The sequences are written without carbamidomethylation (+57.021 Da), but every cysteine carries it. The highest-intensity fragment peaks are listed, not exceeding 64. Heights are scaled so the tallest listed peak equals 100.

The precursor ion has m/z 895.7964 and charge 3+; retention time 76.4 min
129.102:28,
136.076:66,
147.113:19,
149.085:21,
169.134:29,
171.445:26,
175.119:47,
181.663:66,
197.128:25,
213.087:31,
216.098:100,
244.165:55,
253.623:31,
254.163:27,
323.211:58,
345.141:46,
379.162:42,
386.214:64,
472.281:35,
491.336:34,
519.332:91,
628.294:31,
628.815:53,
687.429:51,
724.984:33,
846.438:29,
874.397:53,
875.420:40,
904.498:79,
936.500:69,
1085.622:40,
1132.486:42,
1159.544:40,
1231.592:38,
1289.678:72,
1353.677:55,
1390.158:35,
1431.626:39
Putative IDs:
- SQESTLPAPPKPVPPPTM[Oxidation]PATAMAPR	0.50
- SQESTLPAPPKPVPPPTMPATAM[Oxidation]APR	0.40
Peak assignments (top candidate):
175.119  y1
216.098  b2
254.163  y2-H2O
323.211  int PPK
345.141  b3
519.332  int PPKPV
628.294  b6-H2O
628.815  y12(2+)
936.500  b18(2+)
1159.544  y11
1289.678  y13-CH4SO
1353.677  y13

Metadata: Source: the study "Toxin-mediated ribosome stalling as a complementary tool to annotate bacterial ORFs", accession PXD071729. Source species: Mycobacterium tuberculosis H37Rv. Proteolysis was carried out with trypsin. Measurements were performed with Orbitrap Eclipse as the instrument.